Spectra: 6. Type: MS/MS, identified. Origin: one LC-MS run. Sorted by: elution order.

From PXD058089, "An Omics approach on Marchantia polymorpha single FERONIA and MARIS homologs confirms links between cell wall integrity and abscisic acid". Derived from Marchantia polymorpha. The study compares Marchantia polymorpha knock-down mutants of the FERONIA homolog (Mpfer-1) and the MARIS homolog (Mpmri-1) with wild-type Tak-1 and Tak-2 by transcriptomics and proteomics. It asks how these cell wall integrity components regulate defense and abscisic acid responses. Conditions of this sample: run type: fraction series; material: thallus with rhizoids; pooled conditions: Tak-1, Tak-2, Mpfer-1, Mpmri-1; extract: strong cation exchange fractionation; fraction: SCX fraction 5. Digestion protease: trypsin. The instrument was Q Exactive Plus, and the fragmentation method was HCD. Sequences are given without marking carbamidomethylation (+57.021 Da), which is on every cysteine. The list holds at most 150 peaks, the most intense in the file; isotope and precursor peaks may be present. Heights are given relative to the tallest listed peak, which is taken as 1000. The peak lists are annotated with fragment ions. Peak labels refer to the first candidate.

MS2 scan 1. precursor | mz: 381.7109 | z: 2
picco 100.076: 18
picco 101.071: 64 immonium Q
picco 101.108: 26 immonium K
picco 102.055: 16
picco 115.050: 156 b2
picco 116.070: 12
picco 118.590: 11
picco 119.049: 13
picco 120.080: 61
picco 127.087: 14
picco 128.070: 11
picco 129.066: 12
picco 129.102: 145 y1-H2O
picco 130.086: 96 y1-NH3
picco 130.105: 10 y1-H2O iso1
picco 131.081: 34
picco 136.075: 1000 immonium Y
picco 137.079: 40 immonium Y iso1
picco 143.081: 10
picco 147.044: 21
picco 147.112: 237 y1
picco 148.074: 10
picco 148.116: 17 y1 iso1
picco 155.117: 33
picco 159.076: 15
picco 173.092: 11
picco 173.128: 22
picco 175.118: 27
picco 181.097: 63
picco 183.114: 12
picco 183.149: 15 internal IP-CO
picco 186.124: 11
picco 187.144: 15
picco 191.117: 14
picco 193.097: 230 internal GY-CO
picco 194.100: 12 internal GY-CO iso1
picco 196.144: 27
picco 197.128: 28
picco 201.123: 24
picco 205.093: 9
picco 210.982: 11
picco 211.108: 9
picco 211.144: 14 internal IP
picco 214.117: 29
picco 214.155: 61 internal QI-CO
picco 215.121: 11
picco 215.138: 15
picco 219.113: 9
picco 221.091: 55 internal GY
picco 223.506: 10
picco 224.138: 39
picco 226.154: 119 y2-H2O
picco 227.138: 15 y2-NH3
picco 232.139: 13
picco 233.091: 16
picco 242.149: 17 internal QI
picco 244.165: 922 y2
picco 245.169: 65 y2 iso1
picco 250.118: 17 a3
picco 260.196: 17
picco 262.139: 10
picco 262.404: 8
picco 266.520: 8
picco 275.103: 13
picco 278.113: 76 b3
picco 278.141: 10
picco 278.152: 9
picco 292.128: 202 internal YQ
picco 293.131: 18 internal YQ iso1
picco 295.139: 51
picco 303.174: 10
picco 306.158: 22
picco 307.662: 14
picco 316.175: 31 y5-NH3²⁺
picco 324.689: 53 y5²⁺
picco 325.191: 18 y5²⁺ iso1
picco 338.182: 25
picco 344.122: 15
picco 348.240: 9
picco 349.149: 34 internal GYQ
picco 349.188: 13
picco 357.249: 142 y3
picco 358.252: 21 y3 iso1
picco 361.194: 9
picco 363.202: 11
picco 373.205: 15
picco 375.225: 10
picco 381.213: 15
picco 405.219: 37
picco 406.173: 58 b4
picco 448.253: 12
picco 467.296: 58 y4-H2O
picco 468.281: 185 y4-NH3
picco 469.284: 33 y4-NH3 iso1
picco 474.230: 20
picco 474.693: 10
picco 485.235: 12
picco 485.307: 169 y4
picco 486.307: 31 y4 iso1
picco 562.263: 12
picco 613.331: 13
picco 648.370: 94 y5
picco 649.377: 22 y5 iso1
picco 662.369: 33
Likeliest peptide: GGYQIPK, 99%
Modifications: none

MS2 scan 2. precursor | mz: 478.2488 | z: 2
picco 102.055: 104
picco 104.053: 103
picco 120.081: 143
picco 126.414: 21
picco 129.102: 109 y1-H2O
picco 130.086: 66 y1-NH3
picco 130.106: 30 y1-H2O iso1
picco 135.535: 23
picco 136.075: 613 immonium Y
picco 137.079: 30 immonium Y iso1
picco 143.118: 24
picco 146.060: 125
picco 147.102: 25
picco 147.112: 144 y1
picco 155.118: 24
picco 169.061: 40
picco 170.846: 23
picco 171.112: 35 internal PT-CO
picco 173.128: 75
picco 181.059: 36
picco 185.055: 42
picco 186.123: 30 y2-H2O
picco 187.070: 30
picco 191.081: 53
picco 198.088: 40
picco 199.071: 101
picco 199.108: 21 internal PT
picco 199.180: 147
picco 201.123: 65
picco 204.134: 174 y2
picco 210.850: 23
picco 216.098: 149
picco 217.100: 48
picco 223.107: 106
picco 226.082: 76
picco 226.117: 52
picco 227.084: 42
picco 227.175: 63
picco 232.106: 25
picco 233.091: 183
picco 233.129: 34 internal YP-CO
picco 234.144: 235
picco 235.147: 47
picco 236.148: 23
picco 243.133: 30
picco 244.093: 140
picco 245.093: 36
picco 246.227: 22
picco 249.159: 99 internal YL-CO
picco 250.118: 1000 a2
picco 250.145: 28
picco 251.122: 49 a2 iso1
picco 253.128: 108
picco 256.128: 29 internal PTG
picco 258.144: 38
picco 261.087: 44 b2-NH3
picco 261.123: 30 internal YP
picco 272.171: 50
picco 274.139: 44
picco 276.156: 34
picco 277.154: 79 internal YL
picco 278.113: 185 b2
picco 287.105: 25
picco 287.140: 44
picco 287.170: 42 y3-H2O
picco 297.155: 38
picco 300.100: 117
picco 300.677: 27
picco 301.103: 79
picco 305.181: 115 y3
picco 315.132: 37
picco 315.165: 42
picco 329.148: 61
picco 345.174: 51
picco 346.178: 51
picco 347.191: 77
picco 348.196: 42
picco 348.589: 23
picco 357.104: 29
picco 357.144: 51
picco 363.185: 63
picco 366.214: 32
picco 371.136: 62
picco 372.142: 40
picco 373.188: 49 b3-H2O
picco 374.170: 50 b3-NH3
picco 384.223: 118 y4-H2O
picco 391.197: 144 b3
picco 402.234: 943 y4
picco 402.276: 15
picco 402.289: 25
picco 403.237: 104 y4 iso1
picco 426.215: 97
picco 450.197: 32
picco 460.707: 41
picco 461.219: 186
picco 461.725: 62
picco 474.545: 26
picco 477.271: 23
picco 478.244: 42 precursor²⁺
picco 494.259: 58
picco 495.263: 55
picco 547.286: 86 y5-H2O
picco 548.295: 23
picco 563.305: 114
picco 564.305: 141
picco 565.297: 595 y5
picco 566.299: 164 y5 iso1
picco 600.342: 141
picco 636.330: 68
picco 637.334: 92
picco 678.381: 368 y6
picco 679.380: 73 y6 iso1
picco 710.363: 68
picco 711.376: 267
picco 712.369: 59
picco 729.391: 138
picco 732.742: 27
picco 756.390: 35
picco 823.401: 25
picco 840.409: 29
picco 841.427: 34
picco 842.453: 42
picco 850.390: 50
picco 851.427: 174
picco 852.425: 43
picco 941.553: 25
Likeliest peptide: NYLYPTGK, 99%
Modifications: none
Species: Marchantia polymorpha

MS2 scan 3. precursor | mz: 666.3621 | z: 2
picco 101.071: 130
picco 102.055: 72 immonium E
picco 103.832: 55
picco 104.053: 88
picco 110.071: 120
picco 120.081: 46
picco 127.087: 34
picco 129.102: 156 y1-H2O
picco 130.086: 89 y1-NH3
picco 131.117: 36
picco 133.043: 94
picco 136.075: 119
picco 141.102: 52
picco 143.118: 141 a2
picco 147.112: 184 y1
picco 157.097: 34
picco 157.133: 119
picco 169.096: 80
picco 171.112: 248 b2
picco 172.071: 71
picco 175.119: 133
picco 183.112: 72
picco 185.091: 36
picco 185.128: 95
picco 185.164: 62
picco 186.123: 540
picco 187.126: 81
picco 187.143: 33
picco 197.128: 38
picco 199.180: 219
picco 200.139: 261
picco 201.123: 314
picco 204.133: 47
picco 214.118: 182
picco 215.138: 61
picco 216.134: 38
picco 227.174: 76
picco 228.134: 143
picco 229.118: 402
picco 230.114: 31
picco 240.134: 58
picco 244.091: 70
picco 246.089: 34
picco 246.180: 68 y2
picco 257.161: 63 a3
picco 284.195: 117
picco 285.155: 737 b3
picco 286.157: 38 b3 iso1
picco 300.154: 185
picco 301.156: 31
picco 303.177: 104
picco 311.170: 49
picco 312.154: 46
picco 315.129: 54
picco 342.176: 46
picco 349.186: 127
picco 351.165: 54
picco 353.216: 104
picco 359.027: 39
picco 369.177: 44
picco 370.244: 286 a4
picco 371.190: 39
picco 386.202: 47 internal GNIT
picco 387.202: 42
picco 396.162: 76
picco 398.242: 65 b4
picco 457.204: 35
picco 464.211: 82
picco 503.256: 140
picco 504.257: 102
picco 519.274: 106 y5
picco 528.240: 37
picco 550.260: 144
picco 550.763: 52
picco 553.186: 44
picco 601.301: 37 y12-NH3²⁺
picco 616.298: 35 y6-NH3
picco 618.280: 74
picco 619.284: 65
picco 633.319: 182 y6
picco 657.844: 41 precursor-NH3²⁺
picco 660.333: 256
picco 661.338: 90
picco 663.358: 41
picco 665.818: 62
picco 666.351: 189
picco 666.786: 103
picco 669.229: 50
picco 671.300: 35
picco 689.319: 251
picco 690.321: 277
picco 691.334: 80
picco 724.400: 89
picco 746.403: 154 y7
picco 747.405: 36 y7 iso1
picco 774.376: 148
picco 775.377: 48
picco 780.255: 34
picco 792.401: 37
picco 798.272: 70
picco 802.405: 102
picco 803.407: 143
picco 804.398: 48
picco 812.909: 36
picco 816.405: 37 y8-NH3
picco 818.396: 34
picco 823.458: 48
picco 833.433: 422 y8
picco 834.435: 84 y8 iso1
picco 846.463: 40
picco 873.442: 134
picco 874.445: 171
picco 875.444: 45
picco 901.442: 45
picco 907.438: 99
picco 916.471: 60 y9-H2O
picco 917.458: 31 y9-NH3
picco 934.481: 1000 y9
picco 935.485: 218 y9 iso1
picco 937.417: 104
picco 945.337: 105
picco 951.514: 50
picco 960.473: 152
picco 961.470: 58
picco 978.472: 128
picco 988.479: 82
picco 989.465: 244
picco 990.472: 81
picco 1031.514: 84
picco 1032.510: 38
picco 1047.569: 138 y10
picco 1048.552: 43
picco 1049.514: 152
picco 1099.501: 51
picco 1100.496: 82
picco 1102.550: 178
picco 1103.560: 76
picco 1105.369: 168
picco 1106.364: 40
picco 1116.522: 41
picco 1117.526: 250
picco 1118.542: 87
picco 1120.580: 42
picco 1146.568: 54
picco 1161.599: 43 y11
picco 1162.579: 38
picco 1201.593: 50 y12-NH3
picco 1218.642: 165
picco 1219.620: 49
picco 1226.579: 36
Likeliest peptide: IGNITSLNGSEVK, 99%
Modifications: none
Looks chimeric with: GILAADESTGTIGK/2 at m/z 666.85, with 204.133 -> y2, 284.195 -> b3, 907.438 -> y9, 978.472 -> y10, 1049.514 -> y11

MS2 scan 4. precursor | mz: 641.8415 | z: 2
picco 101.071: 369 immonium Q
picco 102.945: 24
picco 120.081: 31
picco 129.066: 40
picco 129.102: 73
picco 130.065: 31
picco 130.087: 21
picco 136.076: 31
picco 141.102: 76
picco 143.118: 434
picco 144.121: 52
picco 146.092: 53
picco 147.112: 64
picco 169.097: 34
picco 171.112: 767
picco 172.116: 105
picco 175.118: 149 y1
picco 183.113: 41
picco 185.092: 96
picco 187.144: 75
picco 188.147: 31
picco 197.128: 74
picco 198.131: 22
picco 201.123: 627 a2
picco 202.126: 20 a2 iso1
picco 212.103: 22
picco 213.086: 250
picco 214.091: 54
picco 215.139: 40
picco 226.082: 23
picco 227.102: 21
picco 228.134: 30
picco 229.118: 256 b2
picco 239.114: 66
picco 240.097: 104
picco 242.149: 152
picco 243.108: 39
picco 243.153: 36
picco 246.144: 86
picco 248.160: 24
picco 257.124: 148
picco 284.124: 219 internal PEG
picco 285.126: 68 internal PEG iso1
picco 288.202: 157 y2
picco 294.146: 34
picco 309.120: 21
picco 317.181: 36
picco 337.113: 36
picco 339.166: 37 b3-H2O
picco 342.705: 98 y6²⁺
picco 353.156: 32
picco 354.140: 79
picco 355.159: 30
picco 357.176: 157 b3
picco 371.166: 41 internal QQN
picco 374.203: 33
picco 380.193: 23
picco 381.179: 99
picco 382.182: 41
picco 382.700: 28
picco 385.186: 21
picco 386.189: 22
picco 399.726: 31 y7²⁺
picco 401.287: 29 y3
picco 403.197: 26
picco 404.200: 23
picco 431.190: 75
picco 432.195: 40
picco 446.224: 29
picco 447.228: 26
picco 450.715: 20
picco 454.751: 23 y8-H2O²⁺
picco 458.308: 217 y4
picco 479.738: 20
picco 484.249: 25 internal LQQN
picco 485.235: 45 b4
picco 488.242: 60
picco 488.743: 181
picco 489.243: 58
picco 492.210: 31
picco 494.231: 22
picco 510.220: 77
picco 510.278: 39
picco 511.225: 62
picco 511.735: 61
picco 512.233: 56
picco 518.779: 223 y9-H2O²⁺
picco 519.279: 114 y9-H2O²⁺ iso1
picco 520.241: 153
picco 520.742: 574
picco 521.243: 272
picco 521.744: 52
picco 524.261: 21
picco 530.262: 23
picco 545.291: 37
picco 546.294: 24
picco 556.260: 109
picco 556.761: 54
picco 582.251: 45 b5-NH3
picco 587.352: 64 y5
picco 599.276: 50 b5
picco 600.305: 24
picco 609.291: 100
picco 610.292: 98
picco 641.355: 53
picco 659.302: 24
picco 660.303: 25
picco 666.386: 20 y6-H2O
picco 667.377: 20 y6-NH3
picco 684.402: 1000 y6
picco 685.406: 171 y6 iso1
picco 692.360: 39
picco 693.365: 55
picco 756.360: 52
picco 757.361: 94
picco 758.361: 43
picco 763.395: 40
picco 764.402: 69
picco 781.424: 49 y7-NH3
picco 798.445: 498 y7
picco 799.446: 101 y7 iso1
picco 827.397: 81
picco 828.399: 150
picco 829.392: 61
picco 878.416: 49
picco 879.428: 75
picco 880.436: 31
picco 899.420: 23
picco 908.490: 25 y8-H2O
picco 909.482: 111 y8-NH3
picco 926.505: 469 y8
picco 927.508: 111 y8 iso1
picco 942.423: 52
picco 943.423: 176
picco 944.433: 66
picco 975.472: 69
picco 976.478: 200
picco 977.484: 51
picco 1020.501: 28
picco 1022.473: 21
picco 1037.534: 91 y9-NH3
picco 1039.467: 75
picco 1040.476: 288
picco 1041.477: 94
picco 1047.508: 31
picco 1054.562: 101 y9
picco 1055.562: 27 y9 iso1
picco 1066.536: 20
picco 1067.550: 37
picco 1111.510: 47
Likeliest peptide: DLQQNPEGILR, 99%
Modifications: none
Looks chimeric with: GLAPDAFVESM[Oxidation]K/2 at m/z 640.81, with 147.112 -> y1, 171.112 -> b2, 242.149 -> b3, 294.146 -> y2, 381.179 -> y3, 510.220 -> y4, 609.291 -> y5, 756.360 -> y6, 827.397 -> y7, 942.423 -> y8

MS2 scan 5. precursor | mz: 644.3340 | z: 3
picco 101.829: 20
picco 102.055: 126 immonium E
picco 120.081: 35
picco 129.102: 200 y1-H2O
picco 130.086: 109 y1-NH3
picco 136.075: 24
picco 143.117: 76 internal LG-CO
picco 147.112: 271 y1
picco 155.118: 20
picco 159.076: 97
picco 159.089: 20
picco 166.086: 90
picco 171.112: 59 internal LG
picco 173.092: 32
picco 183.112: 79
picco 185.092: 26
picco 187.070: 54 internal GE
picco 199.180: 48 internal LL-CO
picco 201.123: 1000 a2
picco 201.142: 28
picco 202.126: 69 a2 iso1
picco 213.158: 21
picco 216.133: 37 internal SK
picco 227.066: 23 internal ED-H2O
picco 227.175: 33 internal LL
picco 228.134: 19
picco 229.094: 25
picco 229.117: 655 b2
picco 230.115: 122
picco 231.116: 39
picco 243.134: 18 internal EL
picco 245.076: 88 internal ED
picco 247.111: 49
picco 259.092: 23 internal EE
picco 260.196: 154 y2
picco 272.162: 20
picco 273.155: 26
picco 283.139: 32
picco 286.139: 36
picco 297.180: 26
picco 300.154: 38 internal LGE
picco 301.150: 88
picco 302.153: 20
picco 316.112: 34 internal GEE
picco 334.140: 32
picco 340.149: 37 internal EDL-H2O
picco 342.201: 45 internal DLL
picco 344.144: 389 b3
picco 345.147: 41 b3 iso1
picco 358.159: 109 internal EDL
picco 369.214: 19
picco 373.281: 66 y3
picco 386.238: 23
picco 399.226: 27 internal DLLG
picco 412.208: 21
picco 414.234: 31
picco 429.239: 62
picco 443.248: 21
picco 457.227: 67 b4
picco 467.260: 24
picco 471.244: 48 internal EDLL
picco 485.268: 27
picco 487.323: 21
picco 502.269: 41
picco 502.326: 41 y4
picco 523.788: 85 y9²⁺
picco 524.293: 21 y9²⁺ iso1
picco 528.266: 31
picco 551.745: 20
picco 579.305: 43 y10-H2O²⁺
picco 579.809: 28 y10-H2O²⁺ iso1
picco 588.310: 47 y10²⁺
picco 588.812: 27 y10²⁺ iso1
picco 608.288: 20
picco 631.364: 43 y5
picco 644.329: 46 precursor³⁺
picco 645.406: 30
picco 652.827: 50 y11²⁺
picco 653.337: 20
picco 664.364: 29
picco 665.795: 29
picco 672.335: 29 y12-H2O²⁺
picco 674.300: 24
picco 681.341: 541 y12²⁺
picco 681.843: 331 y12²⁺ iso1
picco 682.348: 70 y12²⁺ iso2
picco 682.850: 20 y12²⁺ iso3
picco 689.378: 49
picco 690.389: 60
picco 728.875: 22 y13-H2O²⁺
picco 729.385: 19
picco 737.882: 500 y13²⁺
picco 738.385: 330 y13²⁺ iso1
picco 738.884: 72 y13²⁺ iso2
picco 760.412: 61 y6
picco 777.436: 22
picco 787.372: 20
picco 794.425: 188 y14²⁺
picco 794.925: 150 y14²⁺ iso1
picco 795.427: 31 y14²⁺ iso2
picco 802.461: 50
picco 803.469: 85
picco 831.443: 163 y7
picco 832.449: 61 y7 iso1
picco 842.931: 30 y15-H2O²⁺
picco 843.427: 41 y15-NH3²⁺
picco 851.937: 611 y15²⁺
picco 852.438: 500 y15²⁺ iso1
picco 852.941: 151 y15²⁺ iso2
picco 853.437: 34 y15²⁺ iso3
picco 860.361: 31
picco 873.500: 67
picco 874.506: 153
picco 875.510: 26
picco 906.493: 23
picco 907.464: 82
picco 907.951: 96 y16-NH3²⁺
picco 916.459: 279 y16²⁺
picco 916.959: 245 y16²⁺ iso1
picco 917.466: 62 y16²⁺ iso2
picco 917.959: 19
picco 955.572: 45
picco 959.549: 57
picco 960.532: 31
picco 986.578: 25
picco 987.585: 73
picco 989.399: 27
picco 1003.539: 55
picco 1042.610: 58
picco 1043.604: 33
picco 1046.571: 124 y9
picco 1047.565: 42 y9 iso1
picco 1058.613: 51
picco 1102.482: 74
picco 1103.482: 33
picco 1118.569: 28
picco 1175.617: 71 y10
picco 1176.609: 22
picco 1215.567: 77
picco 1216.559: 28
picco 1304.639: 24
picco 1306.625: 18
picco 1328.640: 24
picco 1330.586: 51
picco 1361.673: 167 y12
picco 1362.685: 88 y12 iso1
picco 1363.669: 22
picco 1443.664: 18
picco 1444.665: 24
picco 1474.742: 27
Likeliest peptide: VEDLLGEESKAEEELIK, 99%
Modifications: none
Species: Marchantia polymorpha
Looks chimeric with: TGAALALSDLNLK/2 at m/z 643.87, with 159.076 -> b2, 230.115 -> b3, 301.150 -> b4, 414.234 -> b5, 485.268 -> b6, 487.323 -> y4, 689.378 -> y6, 802.461 -> y7, 873.500 -> y8, 986.578 -> y9

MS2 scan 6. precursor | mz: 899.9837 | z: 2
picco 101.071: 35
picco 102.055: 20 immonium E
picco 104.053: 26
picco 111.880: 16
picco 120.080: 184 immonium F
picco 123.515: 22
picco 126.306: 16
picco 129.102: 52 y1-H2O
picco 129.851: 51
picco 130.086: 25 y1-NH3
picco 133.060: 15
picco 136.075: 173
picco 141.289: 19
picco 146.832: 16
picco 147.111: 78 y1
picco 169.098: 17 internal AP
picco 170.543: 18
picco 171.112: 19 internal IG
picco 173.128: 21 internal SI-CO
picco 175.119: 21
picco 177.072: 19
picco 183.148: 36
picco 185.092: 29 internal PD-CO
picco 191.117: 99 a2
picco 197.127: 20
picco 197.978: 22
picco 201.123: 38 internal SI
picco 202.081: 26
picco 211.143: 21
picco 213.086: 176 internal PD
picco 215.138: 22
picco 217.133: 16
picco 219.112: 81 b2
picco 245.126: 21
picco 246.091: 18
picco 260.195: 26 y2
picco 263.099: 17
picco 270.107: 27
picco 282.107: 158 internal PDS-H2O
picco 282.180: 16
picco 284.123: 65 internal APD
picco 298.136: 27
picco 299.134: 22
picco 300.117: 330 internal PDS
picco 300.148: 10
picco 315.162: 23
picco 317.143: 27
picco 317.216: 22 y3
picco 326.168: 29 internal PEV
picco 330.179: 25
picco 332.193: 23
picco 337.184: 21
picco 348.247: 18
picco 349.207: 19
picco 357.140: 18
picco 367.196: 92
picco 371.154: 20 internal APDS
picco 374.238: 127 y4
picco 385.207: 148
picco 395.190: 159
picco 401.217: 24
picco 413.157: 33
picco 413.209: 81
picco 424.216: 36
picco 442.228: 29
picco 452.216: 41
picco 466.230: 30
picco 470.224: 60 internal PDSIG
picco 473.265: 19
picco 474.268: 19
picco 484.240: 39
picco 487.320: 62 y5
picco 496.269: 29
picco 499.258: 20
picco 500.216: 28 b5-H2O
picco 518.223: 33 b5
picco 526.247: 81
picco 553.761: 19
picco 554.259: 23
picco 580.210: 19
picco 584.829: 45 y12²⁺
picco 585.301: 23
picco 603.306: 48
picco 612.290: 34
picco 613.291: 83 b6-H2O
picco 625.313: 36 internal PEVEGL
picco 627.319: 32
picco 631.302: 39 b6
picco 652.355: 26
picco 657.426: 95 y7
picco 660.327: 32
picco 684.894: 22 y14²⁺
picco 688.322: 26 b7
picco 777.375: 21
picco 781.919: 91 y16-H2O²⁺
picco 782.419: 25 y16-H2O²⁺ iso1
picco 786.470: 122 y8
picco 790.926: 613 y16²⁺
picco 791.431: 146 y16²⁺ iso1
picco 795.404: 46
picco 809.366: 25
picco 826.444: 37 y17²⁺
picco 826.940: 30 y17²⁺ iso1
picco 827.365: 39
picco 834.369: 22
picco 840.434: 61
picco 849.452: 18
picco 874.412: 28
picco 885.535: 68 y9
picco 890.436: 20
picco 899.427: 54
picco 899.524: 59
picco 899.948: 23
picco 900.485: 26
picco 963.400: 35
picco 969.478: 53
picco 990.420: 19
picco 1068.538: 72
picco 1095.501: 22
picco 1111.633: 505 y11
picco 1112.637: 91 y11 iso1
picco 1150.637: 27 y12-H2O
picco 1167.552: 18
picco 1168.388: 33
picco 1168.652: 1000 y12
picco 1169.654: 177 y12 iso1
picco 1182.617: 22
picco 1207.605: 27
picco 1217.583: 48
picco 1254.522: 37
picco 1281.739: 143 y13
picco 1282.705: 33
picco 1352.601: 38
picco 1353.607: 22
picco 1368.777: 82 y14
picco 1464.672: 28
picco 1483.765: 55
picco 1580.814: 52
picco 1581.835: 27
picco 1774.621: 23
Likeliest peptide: FAPDSIGPEVEGLIGGLK, 99%
Modifications: none
Species: Marchantia polymorpha